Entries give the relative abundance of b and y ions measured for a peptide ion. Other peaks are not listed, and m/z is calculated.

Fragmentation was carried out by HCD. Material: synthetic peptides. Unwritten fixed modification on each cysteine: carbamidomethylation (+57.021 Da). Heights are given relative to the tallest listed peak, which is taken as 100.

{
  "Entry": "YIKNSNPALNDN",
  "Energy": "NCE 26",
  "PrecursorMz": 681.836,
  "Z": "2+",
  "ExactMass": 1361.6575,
  "data": [[133.061, 4, "y1"], [248.088, 14, "y2"], [277.155, 26, "b2"], [360.687, 4, "b6^2+"], [362.131, 47, "y3"], [405.250, 6, "b3"], [409.214, 23, "b7^2+"], [444.732, 31, "b8^2+"], [475.215, 25, "y4"], [501.274, 13, "b9^2+"], [519.293, 9, "b4"], [546.252, 3, "y5"], [558.296, 7, "b10^2+"], [600.304, 2, "y11^2+"], [606.325, 11, "b5"], [615.809, 18, "b11^2+"], [643.305, 100, "y6"], [720.367, 96, "b6"], [757.348, 7, "y7"], [817.420, 7, "b7"], [888.457, 57, "b8"], [958.422, 4, "y9"], [1001.541, 67, "b9"], [1086.517, 59, "y10"], [1115.584, 13, "b10"], [1199.601, 2, "y11"], [1230.611, 5, "b11"]]
}

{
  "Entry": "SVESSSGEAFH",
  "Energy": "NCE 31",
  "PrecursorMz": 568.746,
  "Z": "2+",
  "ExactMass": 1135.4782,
  "data": [[156.077, 100, "y1"], [187.108, 35, "b2"], [303.145, 16, "y2"], [316.150, 9, "b3"], [374.182, 11, "y3"], [503.225, 3, "y4"], [560.246, 20, "y5"], [647.278, 15, "y6"], [734.310, 22, "y7"], [821.342, 39, "y8"], [950.385, 32, "y9"]]
}

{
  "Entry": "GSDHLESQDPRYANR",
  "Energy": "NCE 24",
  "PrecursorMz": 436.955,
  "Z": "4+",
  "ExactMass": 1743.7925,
  "data": [[145.061, 2, "b2"], [175.119, 1, "y1"], [388.712, 100, "y6^2+"], [397.147, 1, "b4"], [446.225, 3, "y7^2+"], [485.199, 2, "b9^2+"], [510.254, 3, "y8^2+"], [534.254, 5, "y13^3+"], [553.771, 10, "y9^2+"], [563.264, 3, "y14^3+"], [618.292, 2, "y10^2+"], [639.273, 6, "b6"], [674.834, 1, "y11^2+"], [726.305, 3, "b7"]]
}

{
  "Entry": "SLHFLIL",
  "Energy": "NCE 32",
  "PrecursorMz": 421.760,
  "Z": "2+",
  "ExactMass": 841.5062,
  "data": [[132.102, 71, "y1"], [245.186, 8, "y2"], [338.182, 75, "b3"], [485.251, 100, "b4"], [598.335, 78, "b5"], [711.419, 8, "b6"]]
}

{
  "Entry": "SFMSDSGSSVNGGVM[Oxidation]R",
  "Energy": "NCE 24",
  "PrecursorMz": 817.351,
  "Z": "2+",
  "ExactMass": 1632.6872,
  "data": [[175.119, 11, "y1"], [235.108, 82, "b2"], [322.154, 19, "y2"], [366.148, 30, "b3"], [421.223, 6, "y3"], [453.180, 18, "b4"], [478.244, 13, "y4"], [535.266, 42, "y5"], [568.207, 19, "b5"], [634.780, 18, "y13^2+"], [649.309, 100, "y6"], [655.239, 15, "b6"], [700.301, 76, "y14^2+"], [712.261, 13, "b7"], [748.377, 29, "y7"], [835.409, 63, "y8"], [922.441, 49, "y9"], [979.463, 80, "y10"], [985.393, 9, "b10"], [1066.495, 80, "y11"], [1099.436, 10, "b11"], [1181.521, 56, "y12"], [1268.554, 96, "y13"], [1312.547, 4, "b14"], [1399.594, 24, "y14"]]
}

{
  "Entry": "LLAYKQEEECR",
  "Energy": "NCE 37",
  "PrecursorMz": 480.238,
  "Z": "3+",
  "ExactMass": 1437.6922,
  "data": [[175.119, 14, "y1"], [227.175, 19, "b2"], [298.213, 2, "b3"], [335.150, 38, "y2"], [464.192, 20, "y3"], [489.719, 38, "y7^2+"], [571.251, 12, "y8^2+"], [593.235, 31, "y4"], [606.769, 10, "y9^2+"], [663.311, 3, "y10^2+"], [722.277, 63, "y5"], [850.336, 100, "y6"], [978.431, 37, "y7"], [1141.494, 6, "y8"]]
}

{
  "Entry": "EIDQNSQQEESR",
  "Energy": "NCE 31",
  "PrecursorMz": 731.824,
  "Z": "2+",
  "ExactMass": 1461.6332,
  "data": [[175.119, 16, "y1"], [243.134, 17, "b2"], [262.151, 56, "y2"], [391.194, 37, "y3"], [520.236, 54, "y4"], [553.247, 4, "y9^2+"], [600.262, 6, "b5"], [610.761, 4, "y10^2+"], [648.295, 62, "y5"], [776.353, 44, "y6"], [863.385, 100, "y7"], [977.428, 99, "y8"], [1105.487, 30, "y9"], [1220.514, 78, "y10"]]
}

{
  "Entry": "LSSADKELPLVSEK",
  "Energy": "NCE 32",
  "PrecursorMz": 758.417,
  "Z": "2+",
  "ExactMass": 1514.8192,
  "data": [[147.113, 48, "y1"], [201.123, 21, "b2"], [276.155, 21, "y2"], [363.187, 100, "y3"], [462.256, 28, "y4"], [471.251, 10, "b9^2+"], [474.219, 17, "b5"], [521.811, 10, "y9^2+"], [579.324, 14, "y10^2+"], [602.314, 10, "b6"], [614.843, 17, "y11^2+"], [658.359, 41, "y12^2+"], [672.393, 100, "y6"], [701.875, 62, "y13^2+"], [731.357, 38, "b7"], [785.477, 45, "y7"], [844.441, 48, "b8"], [914.519, 55, "y8"], [941.494, 10, "b9"], [1042.614, 31, "y9"], [1054.578, 21, "b10"], [1153.646, 28, "b11"], [1157.641, 24, "y10"], [1228.678, 10, "y11"], [1315.710, 7, "y12"]]
}

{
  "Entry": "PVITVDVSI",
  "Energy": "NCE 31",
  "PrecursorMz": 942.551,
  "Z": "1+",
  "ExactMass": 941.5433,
  "data": [[197.128, 95, "b2"], [310.213, 65, "b3"], [411.260, 38, "b4"], [625.356, 100, "b6"], [724.424, 16, "b7"]]
}

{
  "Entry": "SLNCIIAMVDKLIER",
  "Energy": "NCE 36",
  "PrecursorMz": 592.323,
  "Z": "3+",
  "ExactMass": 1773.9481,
  "data": [[175.119, 26, "y1"], [201.123, 31, "b2"], [417.246, 12, "y3"], [502.284, 24, "y8^2+"], [530.330, 11, "y4"], [537.802, 59, "y9^2+"], [594.344, 49, "y10^2+"], [650.886, 7, "y11^2+"], [658.425, 45, "y5"], [730.902, 13, "y12^2+"], [773.452, 41, "y6"], [872.520, 47, "y7"], [1003.560, 51, "y8"], [1074.598, 100, "y9"], [1187.682, 57, "y10"], [1300.766, 13, "y11"]]
}

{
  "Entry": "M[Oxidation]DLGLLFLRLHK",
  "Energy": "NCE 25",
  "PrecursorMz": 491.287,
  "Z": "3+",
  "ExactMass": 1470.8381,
  "data": [[147.113, 10, "y1"], [263.070, 25, "b2"], [376.154, 19, "b3"], [407.258, 6, "y6^2+"], [433.175, 1, "b4"], [463.800, 22, "y7^2+"], [520.342, 11, "y8^2+"], [538.302, 1, "b9^2+"], [546.259, 1, "b5"], [548.853, 100, "y9^2+"], [553.357, 2, "y4"], [605.395, 54, "y10^2+"], [662.909, 33, "y11^2+"], [666.441, 2, "y5"], [813.509, 4, "y6"], [926.593, 2, "y7"]]
}

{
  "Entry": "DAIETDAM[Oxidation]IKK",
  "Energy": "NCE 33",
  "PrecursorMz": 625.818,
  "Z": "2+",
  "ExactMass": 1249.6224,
  "data": [[147.113, 19, "y1"], [187.071, 54, "b2"], [275.208, 18, "y2"], [300.155, 33, "b3"], [388.292, 13, "y3"], [411.723, 6, "y7^2+"], [429.198, 5, "b4"], [476.244, 11, "y8^2+"], [530.246, 4, "b5"], [532.786, 12, "y9^2+"], [535.327, 9, "y4"], [568.305, 3, "y10^2+"], [606.364, 25, "y5"], [721.391, 26, "y6"], [822.439, 77, "y7"], [951.482, 100, "y8"], [1064.566, 14, "y9"]]
}

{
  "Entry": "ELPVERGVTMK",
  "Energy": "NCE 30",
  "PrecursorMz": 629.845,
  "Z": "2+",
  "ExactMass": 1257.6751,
  "data": [[147.113, 13, "y1"], [243.134, 7, "b2"], [278.153, 5, "y2"], [340.187, 1, "b3"], [379.201, 4, "y3"], [508.781, 100, "y9^2+"], [565.324, 9, "y10^2+"], [691.392, 1, "y6"], [820.435, 3, "y7"], [880.489, 3, "b8"], [919.503, 4, "y8"], [981.536, 3, "b9"], [1016.556, 36, "y9"], [1112.577, 4, "b10"]]
}

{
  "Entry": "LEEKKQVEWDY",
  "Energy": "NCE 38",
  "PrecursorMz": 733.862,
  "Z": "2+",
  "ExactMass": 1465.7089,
  "data": [[182.081, 58, "y1"], [243.134, 100, "b2"], [297.108, 43, "y2"], [372.177, 22, "b3"], [428.250, 2, "b7^2+"], [483.187, 7, "y3"], [492.772, 5, "b8^2+"], [500.271, 11, "b4"], [628.366, 19, "b5"], [643.325, 19, "b10^2+"], [756.425, 33, "b6"], [855.493, 20, "b7"], [984.536, 18, "b8"], [1095.547, 7, "y8"], [1170.615, 3, "b9"], [1285.642, 3, "b10"]]
}